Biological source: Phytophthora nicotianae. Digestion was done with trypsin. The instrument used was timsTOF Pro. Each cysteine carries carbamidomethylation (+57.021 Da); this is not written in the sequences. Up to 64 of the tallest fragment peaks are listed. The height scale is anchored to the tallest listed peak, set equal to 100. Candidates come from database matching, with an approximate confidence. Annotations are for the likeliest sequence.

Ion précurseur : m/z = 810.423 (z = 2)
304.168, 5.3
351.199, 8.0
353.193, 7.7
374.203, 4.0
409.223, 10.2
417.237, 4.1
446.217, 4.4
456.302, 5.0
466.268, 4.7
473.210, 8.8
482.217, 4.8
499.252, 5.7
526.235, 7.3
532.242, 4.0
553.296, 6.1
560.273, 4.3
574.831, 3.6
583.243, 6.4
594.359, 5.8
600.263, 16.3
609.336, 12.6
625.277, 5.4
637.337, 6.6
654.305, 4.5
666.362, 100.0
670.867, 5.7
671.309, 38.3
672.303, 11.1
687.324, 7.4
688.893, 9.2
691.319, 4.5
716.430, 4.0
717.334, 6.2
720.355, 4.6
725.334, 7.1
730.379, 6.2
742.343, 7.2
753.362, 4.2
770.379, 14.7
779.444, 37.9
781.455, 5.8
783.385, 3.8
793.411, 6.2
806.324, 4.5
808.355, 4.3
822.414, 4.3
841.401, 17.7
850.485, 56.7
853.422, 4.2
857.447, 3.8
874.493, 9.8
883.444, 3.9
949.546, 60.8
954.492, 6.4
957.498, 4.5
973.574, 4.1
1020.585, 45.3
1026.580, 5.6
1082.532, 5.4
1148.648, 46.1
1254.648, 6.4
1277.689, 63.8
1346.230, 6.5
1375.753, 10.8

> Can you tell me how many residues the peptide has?
The peptide has 15 residues.

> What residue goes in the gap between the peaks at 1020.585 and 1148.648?
The spacing of 128.063 matches glutamine (Q), whose residue mass is 128.059.

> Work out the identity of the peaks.
409.22 -> y3, 609.34 -> y5, 666.36 -> y6, 779.44 -> y7, 850.49 -> y8, 949.55 -> y9, 1020.59 -> y10, 1148.65 -> y11, 574.83 -> y11(2+), 1277.69 -> y12, 688.89 -> y13(2+), 600.26 -> b5, 671.31 -> b6, 770.38 -> b7, 841.40 -> b8, 954.49 -> b9, 417.24 -> y8-NH3(2+), 466.27 -> y9-H2O(2+), 583.24 -> b5-NH3

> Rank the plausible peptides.
DQVEQAVALGSLSFR (high, 99%)